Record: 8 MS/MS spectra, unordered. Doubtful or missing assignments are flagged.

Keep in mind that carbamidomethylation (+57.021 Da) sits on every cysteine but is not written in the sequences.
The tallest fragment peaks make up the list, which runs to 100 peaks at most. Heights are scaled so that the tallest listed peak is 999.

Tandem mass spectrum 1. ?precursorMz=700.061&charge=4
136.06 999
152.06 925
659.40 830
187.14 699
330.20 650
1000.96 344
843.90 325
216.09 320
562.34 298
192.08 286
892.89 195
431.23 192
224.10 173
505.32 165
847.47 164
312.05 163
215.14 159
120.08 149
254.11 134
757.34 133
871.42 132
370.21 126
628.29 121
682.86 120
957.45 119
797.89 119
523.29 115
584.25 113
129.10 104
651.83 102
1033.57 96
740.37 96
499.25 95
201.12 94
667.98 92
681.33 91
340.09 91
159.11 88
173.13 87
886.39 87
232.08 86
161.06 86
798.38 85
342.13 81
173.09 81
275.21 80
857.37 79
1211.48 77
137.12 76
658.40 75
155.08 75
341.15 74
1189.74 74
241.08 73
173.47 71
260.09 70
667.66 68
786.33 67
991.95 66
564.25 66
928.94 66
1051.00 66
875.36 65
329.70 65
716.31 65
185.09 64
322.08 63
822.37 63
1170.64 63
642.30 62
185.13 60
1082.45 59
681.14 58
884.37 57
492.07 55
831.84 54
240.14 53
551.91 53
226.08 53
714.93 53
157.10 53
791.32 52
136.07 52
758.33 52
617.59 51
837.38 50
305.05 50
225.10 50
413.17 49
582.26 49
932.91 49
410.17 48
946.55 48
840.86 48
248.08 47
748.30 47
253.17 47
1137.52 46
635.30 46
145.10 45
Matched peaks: y4 = 505.32 | y4^2 = 253.17 | y5 +G = 562.34 | y6 +P = 659.40 | y6^2 = 330.20 | y8 +ST = 847.47 | y9 +V = 946.55 | y10 +S = 1033.57 | y11 +H = 1170.64 | y13^2 +GH = 682.86 | y14^2 +D = 740.37 | y15^2 +D = 797.89 | y16^2 +F = 871.42 | y17^2 +D = 928.94 | y18^2 +G = 957.45 | y19^2 +S = 1000.96 | y22^2 +SSV = 1137.52 | b2 +AT = 173.09 | b3 +S[Phospho] = 340.09 | y1-H2O = 137.12 | y19-H2O^2 = 991.95 | b2-H2O = 155.08 | b3-H2O = 322.08 | a2 = 145.10 | SGD internal = 260.09 | imm. F = 120.08 | y15^2 13C = 798.38
Leading candidate: ATS[Phospho]PSSSVSGDFDDGHHSVSTPGPSR[Label:13C(6)15N(4)]K[Label:13C(6)15N(2)]
How sure: 80%
Could also be: ATSPS[Phospho]SSVSGDFDDGHHSVSTPGPSR[Label:13C(6)15N(4)]K[Label:13C(6)15N(2)] 5%
Positional isomers that this scan does not fully resolve.

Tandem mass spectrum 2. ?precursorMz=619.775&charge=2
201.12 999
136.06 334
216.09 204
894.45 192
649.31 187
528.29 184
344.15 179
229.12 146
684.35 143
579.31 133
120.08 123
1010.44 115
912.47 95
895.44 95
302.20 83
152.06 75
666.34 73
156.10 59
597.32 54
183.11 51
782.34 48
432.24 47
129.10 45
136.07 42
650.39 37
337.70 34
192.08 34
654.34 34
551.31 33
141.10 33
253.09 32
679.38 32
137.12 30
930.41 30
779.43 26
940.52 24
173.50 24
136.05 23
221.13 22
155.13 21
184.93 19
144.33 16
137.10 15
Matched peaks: y1 +K[Label:13C(6)15N(2)] = 155.13 | y2 +F = 302.20 | y4 +PE = 528.29 | y6 +SS[Phospho] = 782.34 | y8 +DI = 1010.44 | b2 +DI = 229.12 | b3 +D = 344.15 | y1-H2O = 137.12 | y5-H3PO4 = 597.32 | y6-H3PO4 = 684.35 | y8-H3PO4 = 912.47 | a2 = 201.12 | imm. F = 120.08
Leading candidate: DIDISS[Phospho]PEFK[Label:13C(6)15N(2)]
How sure: 95%
Calculated monoisotopic mass: 1237.5359 Da
Order taken from the database: D1-I2, S5-S6, P7-E8

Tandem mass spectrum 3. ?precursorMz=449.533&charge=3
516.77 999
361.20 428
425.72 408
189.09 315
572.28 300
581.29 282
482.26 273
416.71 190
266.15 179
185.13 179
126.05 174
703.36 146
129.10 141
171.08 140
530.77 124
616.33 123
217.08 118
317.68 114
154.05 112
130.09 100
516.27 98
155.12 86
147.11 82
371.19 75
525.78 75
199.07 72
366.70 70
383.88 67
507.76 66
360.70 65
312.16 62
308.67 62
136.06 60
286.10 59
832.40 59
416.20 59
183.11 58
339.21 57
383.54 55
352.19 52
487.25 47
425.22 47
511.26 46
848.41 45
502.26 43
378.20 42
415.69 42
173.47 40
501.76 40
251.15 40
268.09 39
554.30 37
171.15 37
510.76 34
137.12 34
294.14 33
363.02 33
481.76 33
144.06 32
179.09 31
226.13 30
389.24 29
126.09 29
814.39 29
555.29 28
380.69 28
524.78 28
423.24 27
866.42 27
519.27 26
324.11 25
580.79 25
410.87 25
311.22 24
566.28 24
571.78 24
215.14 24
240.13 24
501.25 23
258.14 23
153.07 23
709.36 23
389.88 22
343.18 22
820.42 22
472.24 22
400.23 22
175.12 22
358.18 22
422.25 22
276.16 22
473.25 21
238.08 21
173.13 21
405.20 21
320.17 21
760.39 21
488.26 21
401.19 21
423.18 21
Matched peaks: y1 +R[Label:13C(6)15N(4)] = 185.13 | y3 +GE = 371.19 | y5^2 +PR[Label:13C(6)15N(4)] = 317.68 | y6^2 +S = 361.20 | y7^2 +E = 425.72 | y8^2 +L = 482.26 | b2 +SE = 217.08 | y6-H2O^2 = 352.19 | y7-H2O^2 = 416.71 | y8-H2O^2 = 473.25 | y9-H3PO4^2 = 516.77 | y10-H3PO4^2 = 581.29 | b2-H2O = 199.07 | b3-H3PO4 = 286.10 | a2 = 189.09
Leading candidate: SES[Phospho]LESPR[Label:13C(6)15N(4)]GER[Label:13C(6)15N(4)]
How sure: 80%
Could also be: SESLES[Phospho]PR[Label:13C(6)15N(4)]GER[Label:13C(6)15N(4)] 15%
Positional isomers that this scan does not fully resolve.

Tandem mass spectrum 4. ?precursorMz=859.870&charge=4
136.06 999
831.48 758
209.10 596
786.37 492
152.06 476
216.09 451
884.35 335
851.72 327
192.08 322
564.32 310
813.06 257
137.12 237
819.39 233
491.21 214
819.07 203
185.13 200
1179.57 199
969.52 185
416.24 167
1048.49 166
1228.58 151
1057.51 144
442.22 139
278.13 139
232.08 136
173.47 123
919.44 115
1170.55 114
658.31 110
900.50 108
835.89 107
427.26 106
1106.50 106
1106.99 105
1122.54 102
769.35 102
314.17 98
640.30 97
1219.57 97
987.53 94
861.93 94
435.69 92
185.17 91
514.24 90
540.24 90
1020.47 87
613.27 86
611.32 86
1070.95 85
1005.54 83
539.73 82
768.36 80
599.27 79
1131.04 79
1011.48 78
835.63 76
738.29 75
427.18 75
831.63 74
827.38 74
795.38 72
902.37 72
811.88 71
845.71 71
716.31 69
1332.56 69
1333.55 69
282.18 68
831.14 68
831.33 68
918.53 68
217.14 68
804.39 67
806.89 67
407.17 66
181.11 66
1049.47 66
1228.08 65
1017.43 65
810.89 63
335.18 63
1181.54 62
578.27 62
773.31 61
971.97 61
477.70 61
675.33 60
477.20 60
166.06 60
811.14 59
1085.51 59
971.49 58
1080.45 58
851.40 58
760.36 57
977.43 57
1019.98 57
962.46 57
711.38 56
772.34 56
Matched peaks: y1 +R[Label:13C(6)15N(4)] = 185.13 | y2 +E = 314.17 | y3 +L = 427.26 | y4 +H = 564.32 | y7 +PGI = 831.48 | y7^2 = 416.24 | y9 +SS[Phospho] = 1085.51 | y10^2 +K[Label:13C(6)15N(2)] = 611.32 | y15^2 = 861.93 | y16^2 +D = 919.44 | y18^2 +SD = 1020.47 | y20^2 +GD = 1106.50 | y22^2 +PF = 1228.58 | y22^3 = 819.39 | y23^3 +P = 851.72 | b2 +AH = 209.10 | b7 = 884.35 | b8^2 +P = 491.21 | b9^2 +P = 539.73 | b10^2 +F = 613.27 | y8-H3PO4 = 900.50 | y9-H3PO4 = 987.53 | y13-NH3^2 = 760.36 | y18-H3PO4^2 = 971.49 | y18-H2O^2 = 1011.48 | y20-H3PO4^2 = 1057.51 | y21-H3PO4^2 = 1131.04 | y22-H3PO4^2 = 1179.57 | y22-H2O^2 = 1219.57 | y23-H3PO4^2 = 1228.08 | b3-H3PO4 = 278.13 | b4-H3PO4 = 407.17 | b6-H3PO4 = 658.31 | b6-H2O = 738.29 | b7-H3PO4 = 786.37 | b8-H3PO4^2 = 442.22 | a2 = 181.11 | PPFGD internal = 514.24 | b9^2 13C = 540.24 | y20^2 13C = 1106.99
Leading candidate: AHS[Phospho]EK[Label:13C(6)15N(2)]DQPPFGDSDDSVEADK[Label:13C(6)15N(2)]SS[Phospho]PGIHLER[Label:13C(6)15N(4)]
How sure: 60%
Could also be: AHS[Phospho]EK[Label:13C(6)15N(2)]DQPPFGDSDDSVEADK[Label:13C(6)15N(2)]S[Phospho]SPGIHLER[Label:13C(6)15N(4)] 30%; AHS[Phospho]EK[Label:13C(6)15N(2)]DQPPFGDSDDS[Phospho]VEADK[Label:13C(6)15N(2)]SSPGIHLER[Label:13C(6)15N(4)] 10%
Positional isomers that this scan does not fully resolve.

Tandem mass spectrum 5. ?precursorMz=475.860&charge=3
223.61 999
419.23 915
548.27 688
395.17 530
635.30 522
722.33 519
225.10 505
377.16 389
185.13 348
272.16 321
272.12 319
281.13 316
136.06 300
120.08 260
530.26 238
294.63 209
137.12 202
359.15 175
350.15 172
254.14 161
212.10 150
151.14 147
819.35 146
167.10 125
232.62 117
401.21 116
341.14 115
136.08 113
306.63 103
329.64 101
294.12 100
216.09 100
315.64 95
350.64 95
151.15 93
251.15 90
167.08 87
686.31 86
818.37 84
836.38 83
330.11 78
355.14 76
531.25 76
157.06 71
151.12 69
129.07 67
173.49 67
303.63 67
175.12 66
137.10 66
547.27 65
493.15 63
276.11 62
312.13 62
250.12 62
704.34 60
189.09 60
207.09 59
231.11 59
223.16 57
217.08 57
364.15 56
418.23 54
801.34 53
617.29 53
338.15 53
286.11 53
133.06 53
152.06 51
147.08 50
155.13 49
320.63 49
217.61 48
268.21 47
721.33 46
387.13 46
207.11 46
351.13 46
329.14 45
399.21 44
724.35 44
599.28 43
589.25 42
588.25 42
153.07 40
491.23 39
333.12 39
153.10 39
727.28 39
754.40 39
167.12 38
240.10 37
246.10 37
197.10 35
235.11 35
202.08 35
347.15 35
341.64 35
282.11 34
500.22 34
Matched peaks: y1 +R[Label:13C(6)15N(4)] = 185.13 | y2 +S = 272.16 | y3 +F = 419.23 | y4 +E = 548.27 | y5 +S = 635.30 | y6 +S = 722.33 | y7 +N = 836.38 | b2 +HS = 225.10 | b3 +S = 312.13 | b4 +T[Phospho] = 493.15 | y1-H2O = 167.12 | y4-H2O = 530.26 | y5-H2O = 617.29 | y7-H2O = 818.37 | y7-NH3 = 819.35 | b2-H2O = 207.09 | b3-H2O = 294.12 | b4-H3PO4 = 395.17 | b6-H3PO4^2 = 303.63 | b7-H2O^2 = 387.13 | a2 = 197.10 | SE-CO internal = 189.09 | NS internal = 202.08 | FS-CO internal = 207.11 | PN internal = 212.10 | SE internal = 217.08 | FS internal = 235.11 | SEF internal = 364.15 | imm. F = 120.08
Leading candidate: HSST[Phospho]PNSSEFSR[Label:13C(6)15N(4)]
How sure: 80%
Could also be: HSS[Phospho]TPNSSEFSR[Label:13C(6)15N(4)] 20%
Positional isomers that this scan does not fully resolve.

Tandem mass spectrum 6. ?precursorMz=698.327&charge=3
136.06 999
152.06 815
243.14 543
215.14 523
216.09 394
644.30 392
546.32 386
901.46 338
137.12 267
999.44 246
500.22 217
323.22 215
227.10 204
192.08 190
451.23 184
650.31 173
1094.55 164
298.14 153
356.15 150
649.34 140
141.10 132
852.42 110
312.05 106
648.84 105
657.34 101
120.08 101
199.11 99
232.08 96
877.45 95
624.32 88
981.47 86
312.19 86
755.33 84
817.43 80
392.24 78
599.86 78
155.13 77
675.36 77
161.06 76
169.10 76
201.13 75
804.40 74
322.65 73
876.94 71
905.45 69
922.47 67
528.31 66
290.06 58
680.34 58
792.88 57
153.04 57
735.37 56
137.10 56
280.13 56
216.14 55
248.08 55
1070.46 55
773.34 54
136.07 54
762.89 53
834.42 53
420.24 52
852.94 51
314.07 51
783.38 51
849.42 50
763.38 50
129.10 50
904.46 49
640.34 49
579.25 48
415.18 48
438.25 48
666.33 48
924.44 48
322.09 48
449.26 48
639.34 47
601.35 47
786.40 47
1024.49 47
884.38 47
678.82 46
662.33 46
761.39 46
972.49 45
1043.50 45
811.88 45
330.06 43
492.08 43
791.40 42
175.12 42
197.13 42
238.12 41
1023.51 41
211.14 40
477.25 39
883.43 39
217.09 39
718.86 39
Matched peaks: y1 +K[Label:13C(6)15N(2)] = 155.13 | y3 +PA = 323.22 | y6 +PGS[Phospho] = 644.30 | y6^2 = 322.65 | y7 +E = 773.34 | y9 +PE = 999.44 | y9^2 = 500.22 | y10 +A = 1070.46 | y15^2 = 811.88 | b2 +LE = 243.14 | b8 = 922.47 | b9 +T = 1023.51 | b10 +A = 1094.55 | y1-H2O = 137.12 | y4-H3PO4 = 392.24 | y5-H3PO4 = 449.26 | y6-H3PO4 = 546.32 | y7-H3PO4 = 675.36 | y7-H2O = 755.33 | y8-H3PO4 = 804.40 | y8-H2O = 884.38 | y9-H3PO4 = 901.46 | y9-H3PO4^2 = 451.23 | y10-H3PO4 = 972.49 | y15-H3PO4^2 = 762.89 | y17-H3PO4^2 = 876.94 | b8-H2O = 904.46 | b8-NH3 = 905.45 | a2 = 215.14 | APE-H2O internal = 280.13 | APE internal = 298.14 | PGS[Phospho] internal = 322.09 | PEE internal = 356.15 | ELDG internal = 415.18 | K[Label:13C(6)15N(2)]ETA internal = 438.25 | a2 13C = 216.14 | y17-H3PO4^2 13C = 877.45
Leading candidate: LELDGEK[Label:13C(6)15N(2)]ETAPEEPGS[Phospho]PAK[Label:13C(6)15N(2)]
How sure: 99%
Calculated monoisotopic mass: 2091.9584 Da
Order taken from the database: L1-E2, L3-D4, G5-E8, P11-E12, P14-S16, P17-A18

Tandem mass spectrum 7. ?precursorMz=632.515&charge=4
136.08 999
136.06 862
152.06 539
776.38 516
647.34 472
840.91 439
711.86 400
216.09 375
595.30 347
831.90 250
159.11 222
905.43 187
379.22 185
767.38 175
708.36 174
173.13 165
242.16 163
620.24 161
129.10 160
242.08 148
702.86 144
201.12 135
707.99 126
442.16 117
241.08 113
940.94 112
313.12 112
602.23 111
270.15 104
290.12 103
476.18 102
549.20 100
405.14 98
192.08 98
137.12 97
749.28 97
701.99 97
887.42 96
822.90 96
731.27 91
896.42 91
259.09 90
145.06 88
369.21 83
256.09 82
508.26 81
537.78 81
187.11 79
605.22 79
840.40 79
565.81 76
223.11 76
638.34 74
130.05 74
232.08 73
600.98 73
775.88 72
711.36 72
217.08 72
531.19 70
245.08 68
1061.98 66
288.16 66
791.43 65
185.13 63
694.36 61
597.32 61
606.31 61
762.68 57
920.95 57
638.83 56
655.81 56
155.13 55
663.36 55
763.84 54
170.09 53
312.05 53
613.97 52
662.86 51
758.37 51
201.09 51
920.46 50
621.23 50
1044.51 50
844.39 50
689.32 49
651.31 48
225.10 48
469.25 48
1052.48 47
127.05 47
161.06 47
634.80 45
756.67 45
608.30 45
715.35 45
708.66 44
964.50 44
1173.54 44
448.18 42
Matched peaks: y1 +K[Label:13C(6)15N(2)] = 155.13 | y2 +S = 242.16 | y3 +H = 379.22 | y4 +E = 508.26 | y4^3 = 170.09 | y5 +S = 595.30 | y8 +QQL = 964.50 | y9^2 +R[Label:13C(6)15N(4)] = 565.81 | y10^2 +Y = 647.34 | y11^2 +E = 711.86 | y12^2 +E = 776.38 | y13^2 +E = 840.91 | y14^2 +E = 905.43 | y15^2 +A = 940.94 | b2 +GS = 145.06 | y1-H2O = 137.12 | y10-H2O^2 = 638.34 | y10-NH3^2 = 638.83 | y11-H2O^2 = 702.86 | y12-H2O^2 = 767.38 | y13-H2O^2 = 831.90 | y14-H2O^2 = 896.42 | b2-H2O = 127.05 | b3-H2O = 290.12 | b6-H3PO4 = 549.20 | b7-H3PO4 = 620.24 | b8-H3PO4 = 749.28 | LS-CO internal = 173.13 | AE internal = 201.09 | LS internal = 201.12 | SE internal = 217.08 | HS internal = 225.10 | EE-H2O internal = 241.08 | EE internal = 259.09 | imm. Y = 136.08 | b7-H3PO4 13C = 621.23
Leading candidate: GSYGS[Phospho]DAEEEEYR[Label:13C(6)15N(4)]QQLSEHSK[Label:13C(6)15N(2)]
How sure: 55%
Could also be: GS[Phospho]YGSDAEEEEYR[Label:13C(6)15N(4)]QQLSEHSK[Label:13C(6)15N(2)] 45%
Positional isomers that this scan does not fully resolve.

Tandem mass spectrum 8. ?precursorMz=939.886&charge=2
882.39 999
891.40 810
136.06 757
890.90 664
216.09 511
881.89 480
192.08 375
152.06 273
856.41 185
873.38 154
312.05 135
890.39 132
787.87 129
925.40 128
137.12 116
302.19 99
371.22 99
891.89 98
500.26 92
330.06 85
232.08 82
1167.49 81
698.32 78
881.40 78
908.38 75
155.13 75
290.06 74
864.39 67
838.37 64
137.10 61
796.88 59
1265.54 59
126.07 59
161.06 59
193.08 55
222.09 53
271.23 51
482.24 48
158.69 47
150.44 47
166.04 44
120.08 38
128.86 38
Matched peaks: no ion series assigned
Leading candidate: unknown

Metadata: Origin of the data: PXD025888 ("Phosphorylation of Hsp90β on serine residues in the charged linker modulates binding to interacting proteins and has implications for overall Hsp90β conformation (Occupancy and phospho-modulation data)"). This sample is of Homo sapiens origin. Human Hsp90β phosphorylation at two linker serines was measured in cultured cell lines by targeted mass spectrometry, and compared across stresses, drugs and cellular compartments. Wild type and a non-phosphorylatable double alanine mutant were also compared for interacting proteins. Mass spectrometer used: Orbitrap Fusion.